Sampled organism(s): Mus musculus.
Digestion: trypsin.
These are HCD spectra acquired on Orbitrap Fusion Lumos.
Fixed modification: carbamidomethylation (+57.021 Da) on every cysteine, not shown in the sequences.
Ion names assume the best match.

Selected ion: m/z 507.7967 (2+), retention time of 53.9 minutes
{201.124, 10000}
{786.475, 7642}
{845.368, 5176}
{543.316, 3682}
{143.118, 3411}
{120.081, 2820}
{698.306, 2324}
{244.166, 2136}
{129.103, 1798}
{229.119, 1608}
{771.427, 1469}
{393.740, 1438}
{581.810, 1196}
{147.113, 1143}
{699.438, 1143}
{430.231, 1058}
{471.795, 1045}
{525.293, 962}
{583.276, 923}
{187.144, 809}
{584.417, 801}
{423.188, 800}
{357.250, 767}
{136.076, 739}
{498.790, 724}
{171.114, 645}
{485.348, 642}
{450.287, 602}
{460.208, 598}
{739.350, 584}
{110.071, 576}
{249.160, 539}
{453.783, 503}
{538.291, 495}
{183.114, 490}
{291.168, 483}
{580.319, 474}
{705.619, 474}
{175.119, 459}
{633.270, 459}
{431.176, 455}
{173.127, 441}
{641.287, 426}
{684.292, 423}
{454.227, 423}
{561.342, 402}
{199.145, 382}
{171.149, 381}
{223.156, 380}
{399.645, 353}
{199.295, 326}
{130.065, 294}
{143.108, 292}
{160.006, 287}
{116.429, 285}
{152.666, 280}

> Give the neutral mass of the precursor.
Multiplying (m/z − 1.00728) by 2 gives a neutral mass of 1013.579 Da.

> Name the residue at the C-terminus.
That is lysine (K).

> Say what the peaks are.
y1 +K at 147.113, y2 +P at 244.166, y3 +I at 357.250, y4 +K at 485.348, y5 +V at 584.417, y6 +D at 699.438, y7 +S at 786.475, y7(2+) at 393.740, y8(2+) +I at 450.287, b2 +DI at 229.119, b4 +SD at 431.176, b7 +VKI at 771.427, y1-H2O at 129.103, a2 at 201.124, prec-H2O(2+) at 498.790, SDVK internal at 430.231

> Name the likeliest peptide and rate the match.
DISDVKIPK, 0.99